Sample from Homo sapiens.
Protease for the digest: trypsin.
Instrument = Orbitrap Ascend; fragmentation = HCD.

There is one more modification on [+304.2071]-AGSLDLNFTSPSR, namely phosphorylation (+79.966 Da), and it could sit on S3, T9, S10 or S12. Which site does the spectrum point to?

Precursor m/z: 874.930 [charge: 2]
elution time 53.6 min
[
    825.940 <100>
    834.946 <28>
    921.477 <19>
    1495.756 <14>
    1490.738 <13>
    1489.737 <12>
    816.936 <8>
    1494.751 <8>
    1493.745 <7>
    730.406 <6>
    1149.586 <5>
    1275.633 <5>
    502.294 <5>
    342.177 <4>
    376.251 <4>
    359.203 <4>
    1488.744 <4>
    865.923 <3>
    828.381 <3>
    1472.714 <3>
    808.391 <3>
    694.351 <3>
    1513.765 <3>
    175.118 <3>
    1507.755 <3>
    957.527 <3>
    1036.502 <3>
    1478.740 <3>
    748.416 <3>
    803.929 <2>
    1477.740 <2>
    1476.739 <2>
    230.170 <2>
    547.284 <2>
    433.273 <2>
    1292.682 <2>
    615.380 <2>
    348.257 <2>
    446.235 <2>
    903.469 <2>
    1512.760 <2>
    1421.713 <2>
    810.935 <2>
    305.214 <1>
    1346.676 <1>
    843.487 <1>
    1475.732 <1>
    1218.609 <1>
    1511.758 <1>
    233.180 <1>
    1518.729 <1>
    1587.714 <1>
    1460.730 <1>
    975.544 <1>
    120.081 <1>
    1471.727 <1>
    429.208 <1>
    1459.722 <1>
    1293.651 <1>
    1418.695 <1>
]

[+304.2071]-AGS[+79.9663]LDLNFTSPSR, with S3 as the site. The ion evidence from b5+ at 828.381, y8+ at 921.477 and y10+ at 1149.586 matches a modified S3 and not a modification on T9. Looking at b5+ at 828.381, y8+ at 921.477 and y10+ at 1149.586, the match is with S3, not with S10. y3+ at 359.203, y8+ at 921.477 and y10+ at 1149.586 can be matched with the modification on S3, but not with it on S12.

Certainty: 0.99
Peaks accounted for: 120.081 is Imm-F; 175.118 is y1+; 305.214 is whole tag; 342.177 is y3-NH3+; 348.257 is a1+; 359.203 is y3+; 376.251 is b1+; 429.208 is y4-NH3+; 433.273 is b2+; 446.235 is y4+; 502.294 is b3-H3PO4+; 547.284 is y5+; 615.380 is b4-H3PO4+; 694.351 is y6+; 730.406 is b5-H3PO4+; 808.391 is y7+; 825.940 is prec-H3PO4++; 828.381 is b5+; 843.487 is b6-H3PO4+; 865.923 is prec-H2O++; 903.469 is y8-H2O+; 921.477 is y8+; 957.527 is b7-H3PO4+; 1036.502 is y9+; 1149.586 is y10+; 1218.609 is y11-H3PO4+; 1275.633 is y12-H3PO4+; 1292.682 is b10-H3PO4+